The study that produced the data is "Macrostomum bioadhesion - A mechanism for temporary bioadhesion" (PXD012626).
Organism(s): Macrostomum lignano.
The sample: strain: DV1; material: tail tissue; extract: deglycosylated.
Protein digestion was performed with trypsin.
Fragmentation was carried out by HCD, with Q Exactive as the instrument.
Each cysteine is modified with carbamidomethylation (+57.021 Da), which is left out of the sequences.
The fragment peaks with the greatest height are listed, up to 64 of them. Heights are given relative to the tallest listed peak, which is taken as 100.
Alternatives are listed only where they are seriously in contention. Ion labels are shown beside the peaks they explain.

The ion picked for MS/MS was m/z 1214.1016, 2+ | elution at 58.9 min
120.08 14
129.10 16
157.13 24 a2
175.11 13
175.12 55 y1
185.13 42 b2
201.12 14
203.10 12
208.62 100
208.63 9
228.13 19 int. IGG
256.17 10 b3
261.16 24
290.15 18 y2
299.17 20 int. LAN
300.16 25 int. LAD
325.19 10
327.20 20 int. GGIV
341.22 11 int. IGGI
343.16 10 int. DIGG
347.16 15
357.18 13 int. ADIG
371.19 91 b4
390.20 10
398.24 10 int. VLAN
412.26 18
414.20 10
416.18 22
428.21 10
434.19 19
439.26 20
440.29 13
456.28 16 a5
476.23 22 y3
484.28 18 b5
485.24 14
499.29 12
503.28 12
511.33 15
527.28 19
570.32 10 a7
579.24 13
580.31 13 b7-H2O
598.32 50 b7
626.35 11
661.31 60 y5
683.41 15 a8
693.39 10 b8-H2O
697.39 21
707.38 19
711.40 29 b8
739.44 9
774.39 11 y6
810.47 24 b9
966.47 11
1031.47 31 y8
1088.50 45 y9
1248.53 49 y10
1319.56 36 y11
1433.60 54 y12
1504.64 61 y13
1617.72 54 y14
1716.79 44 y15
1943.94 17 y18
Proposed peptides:
  ALADIGGIVLANACGPCIGQWDR | firm
Modifications: only the fixed ones; Precursor error: +2.1 ppm; Share of listed intensity explained: 67%; Cleavages seen: 18 of 22; Precursor neutral mass: 2426.189 Da; Order not fixed by the main ion series: A1-L2, P16-C17, G19-Q20